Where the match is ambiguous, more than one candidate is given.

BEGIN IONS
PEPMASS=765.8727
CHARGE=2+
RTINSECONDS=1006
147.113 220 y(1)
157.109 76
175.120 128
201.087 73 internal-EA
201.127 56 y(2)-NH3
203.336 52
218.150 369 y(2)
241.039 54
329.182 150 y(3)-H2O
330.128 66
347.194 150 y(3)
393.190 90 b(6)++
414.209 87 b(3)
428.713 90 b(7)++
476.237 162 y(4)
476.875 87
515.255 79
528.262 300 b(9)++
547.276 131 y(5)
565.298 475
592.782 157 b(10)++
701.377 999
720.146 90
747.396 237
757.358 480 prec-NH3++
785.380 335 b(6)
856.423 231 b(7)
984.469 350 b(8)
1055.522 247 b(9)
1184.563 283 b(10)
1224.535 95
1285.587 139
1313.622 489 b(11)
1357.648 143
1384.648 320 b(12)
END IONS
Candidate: RQEELEAQAEEAK [99%]
Formula: C62H103N19O26
Calculated mass: 1529.7322 Da
Error: -0.9 ppm
Bonds covered: 8 of 12
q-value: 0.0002
Precursor neutral mass: 1529.731 Da
Order not fixed by the main ion series: R1-E3, E4-E6

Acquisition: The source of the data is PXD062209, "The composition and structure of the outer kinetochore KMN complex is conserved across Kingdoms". Sample organism: Arabidopsis thaliana. Experimental condition: material: cell suspension culture; extract: GSrhino affinity purification, on-bead digest. Peptides were produced with trypsin as the protease. Data were collected on Q Exactive.